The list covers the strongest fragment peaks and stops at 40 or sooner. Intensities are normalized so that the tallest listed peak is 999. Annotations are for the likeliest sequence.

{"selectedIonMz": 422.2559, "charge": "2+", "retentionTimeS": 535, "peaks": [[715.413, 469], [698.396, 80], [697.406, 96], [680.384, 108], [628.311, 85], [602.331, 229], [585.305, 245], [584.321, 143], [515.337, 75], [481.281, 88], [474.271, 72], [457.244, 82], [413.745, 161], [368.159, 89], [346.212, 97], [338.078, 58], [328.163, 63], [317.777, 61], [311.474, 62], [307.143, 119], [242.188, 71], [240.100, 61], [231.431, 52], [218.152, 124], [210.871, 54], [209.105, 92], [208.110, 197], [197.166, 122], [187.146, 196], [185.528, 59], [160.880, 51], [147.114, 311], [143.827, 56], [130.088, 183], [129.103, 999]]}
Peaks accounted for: y1 +K 147.114, y2 +A 218.152, y3 +Q 346.212, y4 +Q 474.271, y5 +Q 602.331, y6 +L 715.413, b2 +KL 242.188, b6 697.406, y1-H2O 129.103, y1-NH3 130.088, y4-NH3 457.244, y5-NH3 585.305, b4-NH3 481.281, b6-NH3 680.384, precursor-NH3²⁺ 413.745, QQA internal 328.163
Call: KLQQQAK
Match probability: 0.99
Lower-ranked matches: nothing close
Modified residues: none | Formula: C36H66N12O11 | Monoisotopic mass: 842.4974 Da | Precursor error: -0.2 ppm | Cleavages seen: 6 of 6 | Observed mass: 842.497 Da

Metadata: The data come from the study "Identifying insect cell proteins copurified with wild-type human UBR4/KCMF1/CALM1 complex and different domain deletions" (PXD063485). The sample material stems from Trichoplusia ni. Recorded for this sample: strain: High Five cells; material: purified recombinant human UBR4/KCMF1/CALM1 complex with copurified insect proteins; extract: HisTrap affinity and size-exclusion purification. Proteolysis was carried out with trypsin. Instrument: Orbitrap Exploris 480 (fragmentation by HCD).